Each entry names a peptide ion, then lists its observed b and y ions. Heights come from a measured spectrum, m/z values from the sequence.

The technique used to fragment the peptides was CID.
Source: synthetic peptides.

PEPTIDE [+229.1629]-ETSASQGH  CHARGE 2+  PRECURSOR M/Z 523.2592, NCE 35
- 156.077 | 20 "y1"
- 213.098 | 39 "y2"
- 341.157 | 4 "y3"
- 344.156 | 1 "y7^2+"
- 359.213 | 6 "b1"
- 428.189 | 13 "y4"
- 460.260 | 3 "b2"
- 499.226 | 6 "y5"
- 547.292 | 10 "b3"
- 586.258 | 2 "y6"
- 618.330 | 21 "b4"
- 687.306 | 4 "y7"
- 705.362 | 19 "b5"
- 833.420 | 48 "b6"
- 890.442 | 100 "b7"

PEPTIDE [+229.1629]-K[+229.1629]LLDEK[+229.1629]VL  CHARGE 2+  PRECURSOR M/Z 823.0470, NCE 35
- 464.815 | 5 "b4^2+"
- 529.337 | 2 "b5^2+"
- 587.428 | 25 "b1"
- 588.428 | 23 "y3"
- 700.512 | 65 "b2"
- 707.965 | 63 "b6^2+"
- 717.471 | 76 "y4"
- 757.500 | 100 "b7^2+"
- 813.596 | 13 "b3"
- 832.498 | 6 "y5"
- 928.623 | 92 "b4"
- 945.582 | 9 "y6"
- 1057.666 | 16 "b5"
- 1058.666 | 23 "y7"

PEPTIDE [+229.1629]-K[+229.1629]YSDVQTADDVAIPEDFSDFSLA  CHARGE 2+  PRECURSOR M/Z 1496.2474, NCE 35
- 587.428 | 2 "b1"
- 750.491 | 1 "b2"
- 840.946 | 5 "b11^2+"
- 876.464 | 13 "b12^2+"
- 933.006 | 10 "b13^2+"
- 952.550 | 16 "b4"
- 1051.619 | 4 "b5"
- 1103.568 | 2 "b16^2+"
- 1127.489 | 38 "y10"
- 1179.677 | 6 "b6"
- 1240.573 | 4 "y11"
- 1278.131 | 9 "b19^2+"
- 1280.725 | 3 "b7"
- 1311.610 | 1 "y12"
- 1351.762 | 8 "b8"
- 1395.182 | 3 "b21^2+"
- 1451.724 | 3 "b22^2+"
- 1466.789 | 15 "b9"
- 1581.816 | 22 "b10"
- 1680.885 | 15 "b11"
- 1751.922 | 28 "b12"
- 1865.006 | 100 "b13"

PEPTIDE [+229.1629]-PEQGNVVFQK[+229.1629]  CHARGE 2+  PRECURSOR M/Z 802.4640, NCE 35
- 376.276 | 57 "y1"
- 425.273 | 2 "y5^2+"
- 456.266 | 65 "b2"
- 504.334 | 35 "y2"
- 510.806 | 3 "y7^2+"
- 574.835 | 2 "y8^2+"
- 584.324 | 40 "b3"
- 639.356 | 4 "y9^2+"
- 641.346 | 38 "b4"
- 651.403 | 100 "y3"
- 750.471 | 56 "y4"
- 755.389 | 47 "b5"
- 849.540 | 28 "y5"
- 854.457 | 67 "b6"
- 953.525 | 85 "b7"
- 963.582 | 12 "y6"
- 1020.604 | 40 "y7"
- 1100.594 | 51 "b8"
- 1148.662 | 56 "y8"
- 1228.652 | 47 "b9"
- 1277.705 | 10 "y9"

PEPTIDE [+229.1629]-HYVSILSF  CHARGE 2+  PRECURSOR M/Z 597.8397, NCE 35
- 253.118 | 16 "y2"
- 358.700 | 7 "b4^2+"
- 366.202 | 6 "y3"
- 367.229 | 3 "b1"
- 415.242 | 35 "b5^2+"
- 471.784 | 54 "b6^2+"
- 479.286 | 17 "y4"
- 515.300 | 100 "b7^2+"
- 530.292 | 3 "b2"
- 566.318 | 8 "y5"
- 629.361 | 14 "b3"
- 716.393 | 9 "b4"
- 828.450 | 2 "y7"
- 829.477 | 36 "b5"
- 942.561 | 31 "b6"
- 1029.593 | 2 "b7"

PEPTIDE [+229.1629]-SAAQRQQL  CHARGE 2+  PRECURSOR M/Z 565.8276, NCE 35
- 260.160 | 8 "y2"
- 317.202 | 17 "b1"
- 372.212 | 48 "y6^2+"
- 388.219 | 22 "y3"
- 407.730 | 2 "y7^2+"
- 436.251 | 35 "b6^2+"
- 459.276 | 48 "b3"
- 500.280 | 100 "b7^2+"
- 544.320 | 77 "y4"
- 587.335 | 52 "b4"
- 672.379 | 9 "y5"
- 743.416 | 45 "y6"
- 814.453 | 31 "y7"
- 871.495 | 3 "b6"

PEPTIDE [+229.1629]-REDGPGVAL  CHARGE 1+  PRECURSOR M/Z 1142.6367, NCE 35
- 386.271 | 6 "b1"
- 515.314 | 4 "b2"
- 630.341 | 100 "b3"
- 687.362 | 3 "b4"
- 841.437 | 3 "b6"
- 940.505 | 3 "b7"
- 1011.542 | 9 "b8"

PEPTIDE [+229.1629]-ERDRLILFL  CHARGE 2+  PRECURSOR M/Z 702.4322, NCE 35
- 279.170 | 3 "y2"
- 359.213 | 8 "b1"
- 393.725 | 4 "b4^2+"
- 450.267 | 4 "b5^2+"
- 506.809 | 9 "b6^2+"
- 515.314 | 10 "b2"
- 523.329 | 18 "y8^2+"
- 563.351 | 14 "b7^2+"
- 618.422 | 1 "y5"
- 630.341 | 44 "b3"
- 636.885 | 100 "b8^2+"
- 774.524 | 60 "y6"
- 786.442 | 3 "b4"
- 889.551 | 13 "y7"
- 1045.652 | 5 "y8"

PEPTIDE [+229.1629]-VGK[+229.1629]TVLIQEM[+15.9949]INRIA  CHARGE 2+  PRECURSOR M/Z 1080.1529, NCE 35
- 329.239 | 13 "b1"
- 359.240 | 9 "y3"
- 386.260 | 4 "b2"
- 473.283 | 17 "y4"
- 585.405 | 4 "b7^2+"
- 586.367 | 17 "y5"
- 649.434 | 4 "b8^2+"
- 708.898 | 4 "y12^2+"
- 713.955 | 22 "b9^2+"
- 733.403 | 35 "y6"
- 743.518 | 43 "b3"
- 787.473 | 9 "b10^2+"
- 844.566 | 35 "b4"
- 862.445 | 65 "y7"
- 887.527 | 22 "y13^2+"
- 901.036 | 30 "b12^2+"
- 916.037 | 48 "y14^2+"
- 943.634 | 70 "b5"
- 979.087 | 100 "b13^2+"
- 990.504 | 100 "y8"
- 1035.629 | 91 "b14^2+"
- 1056.718 | 87 "b6"
- 1103.588 | 13 "y9"
- 1169.802 | 70 "b7"
- 1216.672 | 22 "y10"
- 1297.861 | 30 "b8"
- 1315.740 | 9 "y11"
- 1416.788 | 22 "y12"
- 1426.903 | 83 "b9"
- 1573.939 | 4 "b10"
- 1687.023 | 4 "b11"
- 1801.066 | 9 "b12"
- 1831.067 | 17 "y14"

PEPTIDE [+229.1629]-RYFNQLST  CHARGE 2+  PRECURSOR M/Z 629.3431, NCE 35
- 207.098 | 2 "y2"
- 386.271 | 4 "b1"
- 405.727 | 10 "b4^2+"
- 448.240 | 2 "y4"
- 469.756 | 50 "b5^2+"
- 526.298 | 63 "b6^2+"
- 549.335 | 4 "b2"
- 562.283 | 4 "y5"
- 569.814 | 100 "b7^2+"
- 696.403 | 4 "b3"
- 709.352 | 1 "y6"
- 810.446 | 5 "b4"
- 938.505 | 9 "b5"
- 1051.589 | 9 "b6"
- 1138.621 | 1 "b7"

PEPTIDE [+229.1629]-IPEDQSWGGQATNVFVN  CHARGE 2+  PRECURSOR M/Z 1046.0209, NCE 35
- 343.254 | 76 "b1"
- 379.198 | 24 "y3"
- 478.266 | 6 "y4"
- 569.350 | 18 "b3"
- 592.309 | 12 "y5"
- 684.377 | 18 "b4"
- 693.357 | 12 "y6"
- 764.394 | 24 "y7"
- 812.435 | 41 "b5"
- 899.467 | 47 "b6"
- 949.474 | 12 "y9"
- 1006.495 | 59 "y10"
- 1085.547 | 100 "b7"
- 1142.568 | 29 "b8"
- 1192.575 | 24 "y11"
- 1199.589 | 12 "b9"
- 1279.607 | 12 "y12"
- 1327.648 | 65 "b10"
- 1398.685 | 41 "b11"
- 1499.733 | 41 "b12"
- 1522.692 | 6 "y14"
- 1613.776 | 18 "b13"
- 1712.844 | 100 "b14"
- 1748.787 | 88 "y16"
- 1859.913 | 6 "b15"

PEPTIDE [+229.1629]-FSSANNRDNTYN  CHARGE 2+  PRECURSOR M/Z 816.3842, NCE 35
- 377.239 | 15 "b1"
- 464.271 | 10 "b2"
- 503.767 | 14 "b7^2+"
- 511.215 | 1 "y4"
- 551.303 | 10 "b3"
- 561.281 | 100 "b8^2+"
- 584.753 | 1 "y10^2+"
- 618.302 | 25 "b9^2+"
- 622.340 | 11 "b4"
- 626.242 | 1 "y5"
- 668.826 | 21 "b10^2+"
- 736.383 | 29 "b5"
- 750.357 | 66 "b11^2+"
- 782.343 | 6 "y6"
- 850.426 | 7 "b6"
- 896.386 | 4 "y7"
- 1006.527 | 2 "b7"
- 1010.429 | 6 "y8"
- 1081.466 | 7 "y9"
- 1121.554 | 8 "b8"
- 1168.498 | 10 "y10"
- 1235.597 | 2 "b9"
- 1255.530 | 22 "y11"
- 1336.644 | 1 "b10"

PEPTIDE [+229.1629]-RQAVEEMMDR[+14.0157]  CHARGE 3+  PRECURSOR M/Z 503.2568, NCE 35
- 189.135 | 19 "y1"
- 257.669 | 2 "b2^2+"
- 293.187 | 2 "b3^2+"
- 304.162 | 5 "y2"
- 342.721 | 3 "b4^2+"
- 386.271 | 3 "b1"
- 407.243 | 17 "b5^2+"
- 435.202 | 6 "y3"
- 462.202 | 2 "y7^2+"
- 471.764 | 22 "b6^2+"
- 497.720 | 25 "y8^2+"
- 537.284 | 10 "b7^2+"
- 566.242 | 11 "y4"
- 585.367 | 2 "b3"
- 602.804 | 10 "b8^2+"
- 660.318 | 100 "b9^2+"
- 684.435 | 2 "b4"
- 695.285 | 9 "y5"
- 813.478 | 1 "b5"
- 824.328 | 6 "y6"
- 923.396 | 2 "y7"
- 942.521 | 1 "b6"

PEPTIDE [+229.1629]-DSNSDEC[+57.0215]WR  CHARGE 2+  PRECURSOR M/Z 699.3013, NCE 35
- 345.197 | 18 "b1"
- 361.198 | 3 "y2"
- 432.229 | 4 "b2"
- 521.229 | 23 "y3"
- 546.272 | 7 "b3"
- 633.304 | 10 "b4"
- 650.271 | 92 "y4"
- 748.331 | 100 "b5"
- 765.298 | 3 "y5"
- 852.331 | 5 "y6"
- 877.374 | 28 "b6"
- 966.373 | 5 "y7"
- 1037.404 | 20 "b7"
- 1053.405 | 24 "y8"
- 1223.484 | 7 "b8"